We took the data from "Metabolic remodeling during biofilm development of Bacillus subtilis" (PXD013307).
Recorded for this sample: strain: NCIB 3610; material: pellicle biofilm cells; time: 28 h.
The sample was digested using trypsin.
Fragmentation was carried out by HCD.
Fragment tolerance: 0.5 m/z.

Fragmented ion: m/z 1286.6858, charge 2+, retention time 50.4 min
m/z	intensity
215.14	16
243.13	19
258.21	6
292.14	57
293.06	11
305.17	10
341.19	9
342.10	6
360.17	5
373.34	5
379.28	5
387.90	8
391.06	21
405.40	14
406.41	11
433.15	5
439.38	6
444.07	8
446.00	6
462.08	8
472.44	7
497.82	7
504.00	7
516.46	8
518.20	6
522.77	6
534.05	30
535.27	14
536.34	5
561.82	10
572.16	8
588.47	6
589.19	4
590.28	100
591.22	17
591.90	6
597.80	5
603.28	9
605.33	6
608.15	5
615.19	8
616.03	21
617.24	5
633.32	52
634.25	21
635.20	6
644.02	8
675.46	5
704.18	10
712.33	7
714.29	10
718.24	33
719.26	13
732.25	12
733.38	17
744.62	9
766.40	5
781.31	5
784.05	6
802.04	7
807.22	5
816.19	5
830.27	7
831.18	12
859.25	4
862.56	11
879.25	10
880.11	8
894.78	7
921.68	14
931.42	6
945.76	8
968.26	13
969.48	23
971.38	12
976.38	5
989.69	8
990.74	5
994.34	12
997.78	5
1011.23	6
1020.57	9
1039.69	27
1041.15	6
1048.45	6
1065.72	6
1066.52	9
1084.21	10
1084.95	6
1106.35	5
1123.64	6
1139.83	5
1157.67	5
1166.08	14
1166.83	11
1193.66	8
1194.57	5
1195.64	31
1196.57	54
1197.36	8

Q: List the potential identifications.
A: EIYQVVFDAQALGVAHIKPGMTGK
Assignment confidence: 99%

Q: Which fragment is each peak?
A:
ion	m/z
a2	215.14
b2	243.13
y3	305.17
b4	534.05
y6-H2O	572.16
y6	590.28
y6 M+1	591.22
a5	605.33
b5-H2O	615.19
b5-NH3	616.03
b5	633.32
b5 M+1	634.25
a6	704.18
b6-H2O	714.29
y7	718.24
y7 M+1	719.26
b6	732.25
y8	831.18
b7	879.25
y9	968.26
b8-H2O	976.38
b8	994.34
y10	1039.69
b9-NH3	1048.45
y21^2	1084.21
b10	1193.66
b10 M+1	1194.57
y12	1195.64

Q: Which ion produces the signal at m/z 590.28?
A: For m/z 590.28, the assignment is y6: the last 6 residues (PGMTGK), charge 1+.